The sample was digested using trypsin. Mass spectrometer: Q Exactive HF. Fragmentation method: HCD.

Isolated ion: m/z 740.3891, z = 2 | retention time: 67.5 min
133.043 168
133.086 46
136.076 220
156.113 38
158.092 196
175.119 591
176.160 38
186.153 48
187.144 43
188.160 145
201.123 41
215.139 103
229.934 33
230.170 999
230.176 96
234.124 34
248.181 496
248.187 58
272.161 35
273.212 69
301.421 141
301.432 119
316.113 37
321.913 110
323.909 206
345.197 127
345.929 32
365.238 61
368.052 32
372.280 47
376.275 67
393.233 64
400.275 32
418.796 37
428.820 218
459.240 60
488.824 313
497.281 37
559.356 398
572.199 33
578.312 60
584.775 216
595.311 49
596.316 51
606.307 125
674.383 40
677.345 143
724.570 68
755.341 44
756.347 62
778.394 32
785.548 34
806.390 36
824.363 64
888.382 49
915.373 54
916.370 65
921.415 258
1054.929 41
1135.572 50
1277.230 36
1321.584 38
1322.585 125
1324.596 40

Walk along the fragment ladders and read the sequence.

The precursor sits at m/z 740.3891 with charge 2+, so the neutral mass is 1478.764 Da.

From a start of water plus a proton (19.018), the y ions read from the C-terminal end:
y1 175.119: +156.101 = R
y? 559.356: +384.237 = a gap of unknown composition
y? 674.383: +115.027 = D
y? 1135.572: +461.189 = a gap of unknown composition
Subtracting the last y ion from MH+: 344.20 = D with the terminal +229.16

Reading from the N-terminal end, the b series starts at a proton (1.007):
b1 345.197: +344.190 = D with the terminal +229.16
b2 459.240: +114.043 = N
b3 606.307: +147.067 = F
b4 677.345: +71.038 = A
b5 806.390: +129.045 = a gap consistent with E
b6 921.415: +115.025 = D

Reading, N- to C-terminus: (+229.16)-DNFA{129.045}D{384.237}R (unresolved stretches are given as masses).

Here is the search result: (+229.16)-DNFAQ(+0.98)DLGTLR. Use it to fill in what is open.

Gap 129.045 -> Q(+0.98) (129.043)
Gap 384.237 -> LGTL (384.237)
Peptide mass: 1478.757 Da (calculated).

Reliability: secure, 99%
What each peak is: 230.170 = cleaved tag, 175.119 = y1, 559.356 = y5, 921.415 = b6, 158.092 = y1-NH3, 677.345 = b4, 345.197 = b1, 606.307 = b3, 459.240 = b2, 578.312 = a3, 1135.572 = y10, 674.383 = y6, 316.113 = int. AQ(+0.98)D, 806.390 = b5, 272.161 = int. LGT, 778.394 = a5